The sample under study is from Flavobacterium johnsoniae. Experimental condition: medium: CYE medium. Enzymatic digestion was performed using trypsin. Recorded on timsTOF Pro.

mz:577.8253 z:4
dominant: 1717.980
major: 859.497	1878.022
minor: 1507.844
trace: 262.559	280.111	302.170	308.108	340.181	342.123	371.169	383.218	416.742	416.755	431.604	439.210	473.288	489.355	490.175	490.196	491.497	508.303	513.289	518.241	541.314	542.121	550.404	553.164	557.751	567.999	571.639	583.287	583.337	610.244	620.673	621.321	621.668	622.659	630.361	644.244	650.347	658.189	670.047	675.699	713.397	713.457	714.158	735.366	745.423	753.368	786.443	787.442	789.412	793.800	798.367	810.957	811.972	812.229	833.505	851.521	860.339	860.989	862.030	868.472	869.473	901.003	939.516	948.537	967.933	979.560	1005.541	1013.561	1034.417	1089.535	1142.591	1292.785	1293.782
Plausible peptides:
#1 GIIFC(cam)PISEAIKEHPELVKK (0.90)
Precursor error: +2.6 ppm | Bond coverage: 7 of 19 | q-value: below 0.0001 | Residues the ladder does not order: G1-I2, P6-I7, S8-K12, E13-H14, P15-K20
Peak labels: {"y6": 713.457, "y8": 979.560, "y13": 1507.844, "y15": 1717.980, "y15^2": 859.497, "y16": 1878.022, "y16^2": 939.516, "y17^3": 675.699, "y18^3": 713.397, "y7-H2O^2": 416.755, "y13-H2O^2": 745.423, "b14-H2O^2": 789.412, "internal-FC(cam)-CO": 280.111, "internal-FC(cam)": 308.108, "internal-IFC(cam)P": 518.241}